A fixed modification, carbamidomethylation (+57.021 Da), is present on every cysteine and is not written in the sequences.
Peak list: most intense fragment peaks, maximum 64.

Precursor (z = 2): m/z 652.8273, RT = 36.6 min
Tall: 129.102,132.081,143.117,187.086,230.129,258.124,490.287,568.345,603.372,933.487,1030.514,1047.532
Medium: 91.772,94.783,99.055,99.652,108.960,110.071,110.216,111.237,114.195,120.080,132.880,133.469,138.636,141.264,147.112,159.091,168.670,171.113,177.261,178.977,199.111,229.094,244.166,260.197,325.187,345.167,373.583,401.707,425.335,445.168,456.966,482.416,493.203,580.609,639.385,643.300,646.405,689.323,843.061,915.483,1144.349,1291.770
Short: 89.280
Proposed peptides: {"AWNNTDLTELK": "99%"}
Mods: none
Chemical formula: C57H89N15O20
Calculated monoisotopic mass: 1303.6408 Da
Mass error: -0.6 ppm
Backbone bonds with an ion: 6 of 10
Measured neutral mass: 1303.640 Da
Order not shown by the fragments: A1-W2, N4-D6, T8-E9
Ion assignments: 129.102 y1-H2O, 147.112 y1, 159.091 imm. W, 229.094 internal NN, 230.129 a2, 258.124 b2, 260.197 y2, 445.168 internal NNTD, 490.287 y4, 603.372 y5, 915.483 y8-H2O, 933.487 y8, 1030.514 y9-NH3, 1047.532 y9

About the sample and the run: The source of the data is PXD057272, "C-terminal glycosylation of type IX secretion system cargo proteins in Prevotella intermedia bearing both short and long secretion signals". The sample derives from Prevotella intermedia ATCC 25611 = DSM 20706. Digestion of the proteins employed trypsin. Acquisition was done on Orbitrap Fusion Lumos.